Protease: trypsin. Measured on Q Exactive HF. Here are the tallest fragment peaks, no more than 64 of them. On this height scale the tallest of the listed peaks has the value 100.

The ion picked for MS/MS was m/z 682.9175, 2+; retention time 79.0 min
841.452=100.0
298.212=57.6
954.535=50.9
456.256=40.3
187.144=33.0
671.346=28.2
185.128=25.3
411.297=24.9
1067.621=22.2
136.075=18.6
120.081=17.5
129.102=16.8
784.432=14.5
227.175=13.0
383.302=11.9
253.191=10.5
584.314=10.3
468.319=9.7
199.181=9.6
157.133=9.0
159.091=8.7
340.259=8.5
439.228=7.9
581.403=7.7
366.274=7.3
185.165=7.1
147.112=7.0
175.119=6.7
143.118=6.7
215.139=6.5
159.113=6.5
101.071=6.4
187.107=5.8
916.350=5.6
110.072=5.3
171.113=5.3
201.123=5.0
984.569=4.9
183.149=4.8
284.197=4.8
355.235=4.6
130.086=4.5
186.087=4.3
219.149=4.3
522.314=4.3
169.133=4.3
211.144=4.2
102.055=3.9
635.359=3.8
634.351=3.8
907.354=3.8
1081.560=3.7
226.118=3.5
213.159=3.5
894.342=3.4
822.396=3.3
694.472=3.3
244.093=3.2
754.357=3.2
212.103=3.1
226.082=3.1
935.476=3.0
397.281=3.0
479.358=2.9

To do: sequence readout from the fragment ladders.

The precursor at m/z 682.9175, charge 2+, has a neutral mass of 1363.820 Da.

The y series is read from the C-terminus and starts from water plus a proton (19.018):
y1 175.119: +156.101 = R
y 456.256: +281.137 = an unread stretch
y 584.314: +128.058 = Q
y 671.346: +87.032 = S
y 784.432: +113.086 = L/I
y 841.452: +57.020 = G
y 954.535: +113.083 = L/I
y 1067.621: +113.086 = L/I
The whole peptide (MH+) lies 297.21 above the last y ion, matching an unread stretch

b ladder (N-terminus first), start = proton (1.007):
b2 185.128: +184.121 = a gap (could be A + L/I, in either order)
b3 298.212: +113.084 = L/I
b4 411.297: +113.085 = L/I
b6 581.403: +170.106 = a gap (could be A + V, or G + L/I, in either order)

Combined: [gap 184.121]LLLGLSQ[gap 281.137]R. These steps give only the mass of each gap. L stands for leucine or isoleucine, which have the same mass.

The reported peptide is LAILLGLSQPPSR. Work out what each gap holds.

The gap of 184.121 is LA, calculated 184.121.
The gap of 281.137 is PPS, calculated 281.138.
The peptide's calculated mass is 1363.819 Da.

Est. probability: 99%
Ions assigned:
| m/z | ion |
|---|---|
| 175.119 | y1 |
| 456.256 | y4 |
| 584.314 | y5 |
| 671.346 | y6 |
| 784.432 | y7 |
| 841.452 | y8 |
| 954.535 | y9 |
| 1067.621 | y10 |
| 185.128 | b2 |
| 298.212 | b3 |
| 411.297 | b4 |
| 581.403 | b6 |
| 439.228 | y4-NH3 |
| 157.133 | a2 |
| 383.302 | a4 |
| 143.118 | internal LG-CO |
| 171.113 | internal LG |
| 199.181 | internal IL-CO |
| 201.123 | internal LS |
| 226.118 | internal QP |
| 227.175 | internal IL |
| 284.197 | internal LLG |
| 340.259 | internal ILL |
| 397.281 | internal ILLG |
| 101.071 | imm(Q) |